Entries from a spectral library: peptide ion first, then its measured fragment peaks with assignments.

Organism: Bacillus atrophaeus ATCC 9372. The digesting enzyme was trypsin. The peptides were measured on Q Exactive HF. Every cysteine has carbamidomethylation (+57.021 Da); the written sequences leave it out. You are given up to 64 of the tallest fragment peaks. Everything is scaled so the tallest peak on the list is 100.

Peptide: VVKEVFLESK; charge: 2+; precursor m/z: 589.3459
81.502,"11"
84.081,"46" (K-17 immonium)
86.097,"40" (L/I immonium)
89.000,"14"
91.061,"10"
94.459,"12"
110.071,"16"
120.080,"14" (F immonium)
129.102,"100" (y1-18)
136.075,"11"
147.112,"14" (y1)
171.149,"59" (a2)
211.326,"10"
228.168,"12" (internal VK)
234.144,"29" (y2)
324.160,"11"
357.208,"11" (internal VKE)
362.148,"12"
490.273,"29" (y8(2+))
623.336,"24" (y5)
640.718,"11"
722.402,"28" (y6)
851.442,"41" (y7)
852.432,"21"
922.013,"12"
979.536,"33" (y8)
992.507,"13"
Confidence: firm